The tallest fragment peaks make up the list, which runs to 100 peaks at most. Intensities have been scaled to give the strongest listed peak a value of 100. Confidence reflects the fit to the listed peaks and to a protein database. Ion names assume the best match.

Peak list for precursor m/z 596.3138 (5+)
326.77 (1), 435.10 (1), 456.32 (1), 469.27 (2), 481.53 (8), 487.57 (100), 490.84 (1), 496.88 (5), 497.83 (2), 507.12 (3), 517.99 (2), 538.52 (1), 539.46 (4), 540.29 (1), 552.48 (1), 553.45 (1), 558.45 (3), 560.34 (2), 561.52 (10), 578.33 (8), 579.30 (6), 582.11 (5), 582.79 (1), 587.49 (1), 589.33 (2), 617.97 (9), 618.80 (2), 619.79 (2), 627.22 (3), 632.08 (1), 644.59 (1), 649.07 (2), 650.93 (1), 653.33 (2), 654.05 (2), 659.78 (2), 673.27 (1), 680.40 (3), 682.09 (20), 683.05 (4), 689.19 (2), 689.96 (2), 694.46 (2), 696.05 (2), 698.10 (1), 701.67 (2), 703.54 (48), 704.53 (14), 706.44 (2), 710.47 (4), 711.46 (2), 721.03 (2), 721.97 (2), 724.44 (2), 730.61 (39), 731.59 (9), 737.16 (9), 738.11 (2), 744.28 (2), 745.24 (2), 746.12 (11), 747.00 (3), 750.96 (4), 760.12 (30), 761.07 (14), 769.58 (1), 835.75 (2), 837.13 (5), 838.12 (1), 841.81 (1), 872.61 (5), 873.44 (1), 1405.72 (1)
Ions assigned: {"487.57": "y(14)+++", "517.99": "y(9)++", "561.52": "y(10)++", "617.97": "y(11)++", "653.33": "y(12)++", "680.40": "b(7)-H2O", "682.09": "y(13)++", "703.54": "b(14)++", "730.61": "y(14)++", "737.16": "y(21)+++", "750.96": "b(15)-H2O++", "760.12": "b(15)++", "837.13": "b(17)++", "872.61": "b(18)++"}
Candidate: VGDALT[Formyl]LAVGHLDDLPGALSNLSDLHAHK (0.30)
Precursor neutral mass: 2976.533 Da

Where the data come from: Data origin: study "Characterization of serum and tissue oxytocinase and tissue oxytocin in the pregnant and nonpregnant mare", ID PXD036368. The sample was taken from Equus caballus. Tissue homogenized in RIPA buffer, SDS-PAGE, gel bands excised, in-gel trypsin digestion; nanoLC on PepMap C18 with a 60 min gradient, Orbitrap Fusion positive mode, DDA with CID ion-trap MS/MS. Digestion protease: trypsin. Which instrument? Orbitrap Fusion. Low-resolution MS/MS; allow 0.5 m/z on fragment masses.